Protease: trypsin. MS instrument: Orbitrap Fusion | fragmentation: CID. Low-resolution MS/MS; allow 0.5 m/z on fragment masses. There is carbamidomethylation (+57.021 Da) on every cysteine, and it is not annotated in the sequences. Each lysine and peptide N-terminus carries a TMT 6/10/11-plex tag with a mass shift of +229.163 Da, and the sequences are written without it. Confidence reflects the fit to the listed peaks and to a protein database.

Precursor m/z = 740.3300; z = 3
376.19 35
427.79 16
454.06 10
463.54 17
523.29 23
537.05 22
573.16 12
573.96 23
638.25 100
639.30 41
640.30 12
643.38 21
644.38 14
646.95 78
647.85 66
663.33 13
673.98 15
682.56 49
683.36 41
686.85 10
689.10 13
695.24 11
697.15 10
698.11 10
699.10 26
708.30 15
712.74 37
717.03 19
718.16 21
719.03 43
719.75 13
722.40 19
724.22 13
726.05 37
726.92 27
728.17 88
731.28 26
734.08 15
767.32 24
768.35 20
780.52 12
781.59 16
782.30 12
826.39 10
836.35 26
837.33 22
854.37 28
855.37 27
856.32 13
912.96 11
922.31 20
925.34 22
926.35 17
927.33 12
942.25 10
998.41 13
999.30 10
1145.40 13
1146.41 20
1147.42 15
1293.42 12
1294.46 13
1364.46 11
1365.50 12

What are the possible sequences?
1) CLCYDGFM(+15.99)ASMDM(+15.99)K 0.95

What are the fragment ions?
376.19 is y(1), 523.29 is y(2), 638.25 is y(3), 697.15 is y(10)++, 663.33 is b(3), 826.39 is b(4), 998.41 is b(6), 1145.40 is b(7), 573.16 is b(7)++, 646.95 is b(8)++, 682.56 is b(9)++, 726.05 is b(10)++, 922.31 is b(13)++, 782.30 is b(11)-H2O++, 639.30 is y(3) M+1, 999.30 is b(6) M+1

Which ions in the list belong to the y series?
y1, y2, y3 and y10.

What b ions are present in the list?
b3, b4, b6, b7, b8, b9, b10 and b13.

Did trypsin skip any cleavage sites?
No.